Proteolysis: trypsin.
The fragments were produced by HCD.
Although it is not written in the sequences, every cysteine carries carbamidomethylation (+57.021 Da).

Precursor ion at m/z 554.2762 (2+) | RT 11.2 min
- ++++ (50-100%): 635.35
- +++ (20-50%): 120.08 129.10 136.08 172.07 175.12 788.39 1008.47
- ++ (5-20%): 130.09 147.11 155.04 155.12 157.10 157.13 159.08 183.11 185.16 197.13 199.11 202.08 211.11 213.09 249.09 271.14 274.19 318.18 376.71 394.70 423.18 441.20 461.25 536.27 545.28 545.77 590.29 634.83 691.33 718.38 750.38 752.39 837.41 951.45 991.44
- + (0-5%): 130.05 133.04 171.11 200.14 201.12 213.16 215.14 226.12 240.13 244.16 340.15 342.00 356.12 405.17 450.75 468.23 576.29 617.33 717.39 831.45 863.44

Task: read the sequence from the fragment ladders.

For the precursor at m/z 554.2762 in charge state 2+, the neutral mass is 1106.538 Da.

y series, C-terminal residue first, counted from water plus a proton (19.018):
y1 175.12: +156.10 = R
y2 274.19: +99.07 = V
y ion 635.35: +361.16 = residues not identified by this step
y ion 750.38: +115.03 = D
y ion 837.41: +87.03 = S
y ion 951.45: +114.04 = N
y ion 1008.47: +57.02 = G
Last y ion to MH+: 99.08 = V

b ions, from the N-terminus, starting at a proton (1.007):
b ion 157.10: +156.09 = tentatively R, or G + V, order unknown
b ion 271.14: +114.04 = N

These steps get as far as VGNSD{361.16}VR, leaving the gaps open.

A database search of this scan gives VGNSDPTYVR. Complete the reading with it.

The gap of 361.16 is PTY, calculated 361.164.
Calculated mass 1106.536 Da; observed 1106.538 Da.

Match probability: 0.99
Labelled peaks:
129.10 → a2
136.08 → imm(Y)
157.10 → b2
171.11 → internal PT-CO
172.07 → internal GN
175.12 → y1
199.11 → internal PT
202.08 → internal NS
213.09 → internal DP
271.14 → b3
274.19 → y2
318.18 → y5++
635.35 → y5
750.38 → y6
837.41 → y7
951.45 → y8
991.44 → y9-NH3
1008.47 → y9